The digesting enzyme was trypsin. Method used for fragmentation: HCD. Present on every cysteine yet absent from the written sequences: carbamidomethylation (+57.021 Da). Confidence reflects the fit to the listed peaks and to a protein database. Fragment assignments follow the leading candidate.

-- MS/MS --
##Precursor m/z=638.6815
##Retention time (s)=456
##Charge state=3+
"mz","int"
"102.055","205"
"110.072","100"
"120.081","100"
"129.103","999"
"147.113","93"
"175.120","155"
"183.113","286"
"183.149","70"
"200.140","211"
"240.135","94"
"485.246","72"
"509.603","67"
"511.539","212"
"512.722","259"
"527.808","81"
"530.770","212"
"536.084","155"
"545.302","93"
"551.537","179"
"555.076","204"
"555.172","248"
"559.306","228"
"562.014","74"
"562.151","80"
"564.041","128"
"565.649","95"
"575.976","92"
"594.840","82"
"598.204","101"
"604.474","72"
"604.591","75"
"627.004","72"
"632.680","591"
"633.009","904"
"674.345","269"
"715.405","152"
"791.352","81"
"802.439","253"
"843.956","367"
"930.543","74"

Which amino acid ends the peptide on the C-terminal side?
Arginine (R)

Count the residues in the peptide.
A total of 15 residues.

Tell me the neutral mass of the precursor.
With 1.00728 as the proton mass, (m/z − 1.00728) × 3 = 1913.023 Da.

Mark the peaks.
ion	m/z
y1	175.120
y4	545.302
y5	674.345
y6	802.439
y7	930.543
y11++	715.405
y13++	843.956
a2	200.140
precursor-H2O+++	632.680
precursor-NH3+++	633.009
immonium E	102.055

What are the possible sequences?
QVEQLEKEKKELQER
Estimated confidence: 99%

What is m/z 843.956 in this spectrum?
The ion y13++ accounts for m/z 843.956: the last 13 residues (EQLEKEKKELQER), charge 2+.

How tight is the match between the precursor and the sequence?
The m/z should be 638.6812 in theory, so the error is +0.5 ppm.